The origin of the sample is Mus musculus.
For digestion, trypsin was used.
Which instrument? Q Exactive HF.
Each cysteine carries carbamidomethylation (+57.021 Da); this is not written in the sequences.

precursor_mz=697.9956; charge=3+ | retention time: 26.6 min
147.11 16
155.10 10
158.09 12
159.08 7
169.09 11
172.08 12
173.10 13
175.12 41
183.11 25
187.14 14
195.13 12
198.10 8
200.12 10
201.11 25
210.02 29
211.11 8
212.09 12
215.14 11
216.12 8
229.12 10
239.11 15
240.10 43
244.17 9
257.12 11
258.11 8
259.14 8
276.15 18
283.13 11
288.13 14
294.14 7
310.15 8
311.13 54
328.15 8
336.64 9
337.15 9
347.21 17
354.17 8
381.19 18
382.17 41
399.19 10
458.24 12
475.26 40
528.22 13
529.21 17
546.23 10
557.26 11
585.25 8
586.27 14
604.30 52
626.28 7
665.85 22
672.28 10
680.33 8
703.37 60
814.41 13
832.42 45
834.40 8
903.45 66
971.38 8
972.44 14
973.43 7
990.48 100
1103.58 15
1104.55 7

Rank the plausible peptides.
1) QQAAM[Oxidation]GSQGNLSAEVEQATR [confident, 99%]

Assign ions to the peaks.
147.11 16 ?
155.10 10 ?
158.09 12 y1-NH3
159.08 7 SA internal
169.09 11 ?
172.08 12 ?
173.10 13 ?
175.12 41 y1
183.11 25 ?
187.14 14 ?
195.13 12 ?
198.10 8 ?
200.12 10 ?
201.11 25 ?
210.02 29 ?
211.11 8 ?
212.09 12 ?
215.14 11 ?
216.12 8 ?
229.12 10 ?
239.11 15 b2-H2O
240.10 43 b2-NH3
244.17 9 ?
257.12 11 b2
258.11 8 EQ internal
259.14 8 y2-NH3
276.15 18 ?
283.13 11 ?
288.13 14 ?
294.14 7 y5-NH3^2
310.15 8 b3-H2O
311.13 54 b3-NH3
328.15 8 ?
336.64 9 ?
337.15 9 ?
347.21 17 ?
354.17 8 ?
381.19 18 b4-H2O
382.17 41 b4-NH3
399.19 10 b4
458.24 12 ?
475.26 40 y4
528.22 13 b5-H2O
529.21 17 b5-NH3
546.23 10 b5
557.26 11 ?
585.25 8 b6-H2O
586.27 14 ?
604.30 52 y5
626.28 7 b7-CH4SO
665.85 22 ?
672.28 10 b7-H2O
680.33 8 ?
703.37 60 y6
814.41 13 y7-H2O
832.42 45 y7
834.40 8 ?
903.45 66 y8
971.38 8 ?
972.44 14 ?
973.43 7 ?
990.48 100 y9
1103.58 15 y10
1104.55 7 ?

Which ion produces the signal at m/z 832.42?
The ion y7 accounts for m/z 832.42: the last 7 residues (EVEQATR), charge 1+.